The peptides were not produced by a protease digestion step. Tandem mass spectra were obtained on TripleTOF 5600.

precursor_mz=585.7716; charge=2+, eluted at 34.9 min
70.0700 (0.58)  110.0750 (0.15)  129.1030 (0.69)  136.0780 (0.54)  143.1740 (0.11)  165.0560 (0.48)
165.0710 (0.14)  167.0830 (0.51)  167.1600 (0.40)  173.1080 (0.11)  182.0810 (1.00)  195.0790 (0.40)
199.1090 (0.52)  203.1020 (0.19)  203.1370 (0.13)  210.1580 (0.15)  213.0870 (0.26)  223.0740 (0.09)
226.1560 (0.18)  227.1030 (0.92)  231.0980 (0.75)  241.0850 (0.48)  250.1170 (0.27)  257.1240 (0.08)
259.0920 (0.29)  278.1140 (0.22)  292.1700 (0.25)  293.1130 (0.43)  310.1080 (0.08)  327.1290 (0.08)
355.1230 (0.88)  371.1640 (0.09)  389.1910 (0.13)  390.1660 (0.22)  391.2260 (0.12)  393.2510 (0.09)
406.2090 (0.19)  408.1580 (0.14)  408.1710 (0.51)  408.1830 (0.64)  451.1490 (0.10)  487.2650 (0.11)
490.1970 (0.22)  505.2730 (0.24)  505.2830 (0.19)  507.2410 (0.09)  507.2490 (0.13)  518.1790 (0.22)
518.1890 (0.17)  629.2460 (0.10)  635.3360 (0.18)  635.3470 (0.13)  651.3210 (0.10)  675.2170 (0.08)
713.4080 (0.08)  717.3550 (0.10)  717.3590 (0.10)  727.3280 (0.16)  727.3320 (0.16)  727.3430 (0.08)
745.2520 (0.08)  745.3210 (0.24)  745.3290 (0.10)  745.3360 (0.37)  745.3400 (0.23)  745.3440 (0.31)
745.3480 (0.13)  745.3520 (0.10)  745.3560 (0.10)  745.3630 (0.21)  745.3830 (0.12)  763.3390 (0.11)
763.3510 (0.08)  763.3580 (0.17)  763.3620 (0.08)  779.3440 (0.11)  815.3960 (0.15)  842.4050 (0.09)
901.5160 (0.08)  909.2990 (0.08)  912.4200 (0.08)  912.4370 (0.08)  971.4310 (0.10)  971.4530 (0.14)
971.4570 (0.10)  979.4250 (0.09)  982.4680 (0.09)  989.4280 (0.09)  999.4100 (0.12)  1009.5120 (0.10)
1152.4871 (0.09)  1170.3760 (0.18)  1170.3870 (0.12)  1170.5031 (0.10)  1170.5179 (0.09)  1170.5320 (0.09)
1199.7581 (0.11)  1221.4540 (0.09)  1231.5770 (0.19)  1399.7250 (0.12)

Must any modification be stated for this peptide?
No, there is none to report.

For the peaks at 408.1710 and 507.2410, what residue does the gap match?
The difference is 99.0700, which corresponds to valine (V), residue mass 99.0684.

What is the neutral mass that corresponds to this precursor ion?
1169.529 Da, i.e. (m/z − 1.00728) × 2.

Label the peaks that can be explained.
m/z 182.0810: y1 +Y
m/z 408.1710: y3 +PE
m/z 507.2410: y4 +V
m/z 635.3360: y5 +K
m/z 912.4370: y7 +NY
m/z 259.0920: b2 +EE
m/z 763.3620: b6
m/z 293.1130: y2-18
m/z 390.1660: y3-18
m/z 241.0850: b2-18
m/z 355.1230: b3-18
m/z 518.1890: b4-18
m/z 745.3520: b6-18
m/z 842.4050: b7-18
m/z 971.4530: b8-18
m/z 231.0980: a2
m/z 1170.5179: precursor
m/z 406.2090: int. NYK
m/z 505.2730: int. NYKV
m/z 136.0780: Y immonium

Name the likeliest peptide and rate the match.
EENYKVPEY (prob. 99%)

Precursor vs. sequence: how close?
Compared with the calculated m/z (585.7693), the error amounts to +3.9 ppm.